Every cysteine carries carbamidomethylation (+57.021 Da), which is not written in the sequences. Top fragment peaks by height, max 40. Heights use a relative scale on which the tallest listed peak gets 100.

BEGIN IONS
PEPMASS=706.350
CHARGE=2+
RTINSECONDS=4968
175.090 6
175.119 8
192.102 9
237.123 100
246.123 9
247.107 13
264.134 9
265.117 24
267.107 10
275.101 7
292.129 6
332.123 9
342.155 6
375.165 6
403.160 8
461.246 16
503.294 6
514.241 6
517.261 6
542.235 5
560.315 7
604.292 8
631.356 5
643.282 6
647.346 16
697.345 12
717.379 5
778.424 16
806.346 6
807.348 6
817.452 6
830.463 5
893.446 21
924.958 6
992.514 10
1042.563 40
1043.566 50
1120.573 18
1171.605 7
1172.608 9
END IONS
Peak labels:
| m/z | ion |
|---|---|
| 175.119 | y1 |
| 264.134 | a2 |
| 275.101 | b2-17 |
| 292.129 | b2 |
| 332.123 | b3-17 |
| 403.160 | b4-17 |
| 503.294 | y5 |
| 631.356 | y6 |
| 697.345 | precursor-18(2+) |
| 778.424 | y7 |
| 893.446 | y8 |
| 992.514 | y9 |
| 1120.573 | y11 |
Ranked matches:
1. QYGAVDFQAGLSR (confidence 0.99)
Formula: C62H94N18O20; Calculated monoisotopic mass: 1410.6892 Da; Matched intensity: 26%; Backbone bonds with an ion: 7 of 12; Source protein: Lipoprotein, putative (SPO2781, Q5LPR8); Residues: 57-69; Protein's organism: Ruegeria pomeroyi; Precursor neutral mass: 1410.685 Da; Order not fixed by the main ion series: Q1-Y2, G3-A4, A9-S12

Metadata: Species listed for the study: Alteromonas macleodii and Ruegeria pomeroyi DSS-3. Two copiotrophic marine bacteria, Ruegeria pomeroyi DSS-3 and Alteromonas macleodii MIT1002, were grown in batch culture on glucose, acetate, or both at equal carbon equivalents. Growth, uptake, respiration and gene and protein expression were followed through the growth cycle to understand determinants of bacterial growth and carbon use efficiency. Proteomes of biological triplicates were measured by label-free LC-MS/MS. Conditions of this sample: strain: DSS-3; material: cells; medium: acetate. For digestion, trypsin was used. Acquired on Orbitrap Fusion.